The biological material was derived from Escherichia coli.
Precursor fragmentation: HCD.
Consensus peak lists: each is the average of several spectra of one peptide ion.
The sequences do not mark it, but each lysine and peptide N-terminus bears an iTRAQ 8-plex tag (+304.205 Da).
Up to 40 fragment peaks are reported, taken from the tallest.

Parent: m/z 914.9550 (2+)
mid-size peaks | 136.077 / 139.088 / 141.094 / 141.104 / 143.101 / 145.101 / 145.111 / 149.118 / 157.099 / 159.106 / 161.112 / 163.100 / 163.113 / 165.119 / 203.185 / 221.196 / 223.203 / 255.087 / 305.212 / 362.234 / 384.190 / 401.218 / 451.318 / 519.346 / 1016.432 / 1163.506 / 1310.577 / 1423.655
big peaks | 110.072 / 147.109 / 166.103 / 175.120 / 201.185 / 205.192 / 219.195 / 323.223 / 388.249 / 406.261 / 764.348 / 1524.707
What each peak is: 175.120 y1 +R; 401.218 y3 +PE; 764.348 y6 +MTM; 1016.432 y8 +HD; 1163.506 y9 +F; 1310.577 y10 +F; 1423.655 y11 +I; 406.261 b1 +T; 519.346 b2 +I; 384.190 y3-NH3; 110.072 imm. H; 305.212 tag ion
Peptide: TIFFHDMTMPER
P(correct): 99%
Formula: C75[13C]7H125N20[15N]O22S2
Share of listed intensity explained: 34%
Protein: Thymidine phosphorylase (deoA, P07650)
Position in protein: 45-56
Protein's organism: Escherichia coli